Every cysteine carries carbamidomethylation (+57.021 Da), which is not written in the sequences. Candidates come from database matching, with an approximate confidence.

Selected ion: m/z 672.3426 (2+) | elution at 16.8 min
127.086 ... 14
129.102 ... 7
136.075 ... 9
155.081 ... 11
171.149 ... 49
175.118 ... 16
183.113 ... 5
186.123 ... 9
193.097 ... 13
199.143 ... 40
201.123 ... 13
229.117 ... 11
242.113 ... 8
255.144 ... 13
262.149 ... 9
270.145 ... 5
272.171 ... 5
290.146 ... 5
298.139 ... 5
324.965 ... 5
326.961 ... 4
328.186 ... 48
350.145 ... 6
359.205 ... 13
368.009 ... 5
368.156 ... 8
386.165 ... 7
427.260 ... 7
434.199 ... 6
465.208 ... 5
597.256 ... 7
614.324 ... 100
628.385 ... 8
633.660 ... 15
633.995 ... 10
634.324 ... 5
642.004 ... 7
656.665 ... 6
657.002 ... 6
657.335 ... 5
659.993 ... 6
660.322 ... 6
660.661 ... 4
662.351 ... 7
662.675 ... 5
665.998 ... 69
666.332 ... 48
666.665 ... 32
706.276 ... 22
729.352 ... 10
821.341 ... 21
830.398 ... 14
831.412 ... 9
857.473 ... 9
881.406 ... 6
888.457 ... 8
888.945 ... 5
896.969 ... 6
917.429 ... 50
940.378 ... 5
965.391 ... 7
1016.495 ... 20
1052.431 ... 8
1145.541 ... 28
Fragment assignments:
a2	171.149
y1	175.118
b2	199.143
int VE-CO	201.123
int VE	229.117
y2	262.149
b3	328.186
y3	359.205
y6	614.324
y7	729.352
y8	830.398
y9	917.429
y10	1016.495
y11	1145.541
Ranking:
- VVEVSTDPSAPSR, probability 99%
Modifications: none | Molecular formula: C56H94N16O22 | Calculated mass: 1342.6729 Da | Precursor error: -1.6 ppm | Explained intensity: 45% | Bonds covered: 9 of 12 | Measured neutral mass: 1342.671 Da | Order not shown by the fragments: P8-A10

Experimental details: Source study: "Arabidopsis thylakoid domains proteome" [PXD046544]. The specimen is from Arabidopsis thaliana. Sample conditions: strain: Col-0; genotype: wild type; material: thylakoid stroma lamellae fraction. The protease used was trypsin. The fragmentation method was HCD, and the measurements were made on Q Exactive.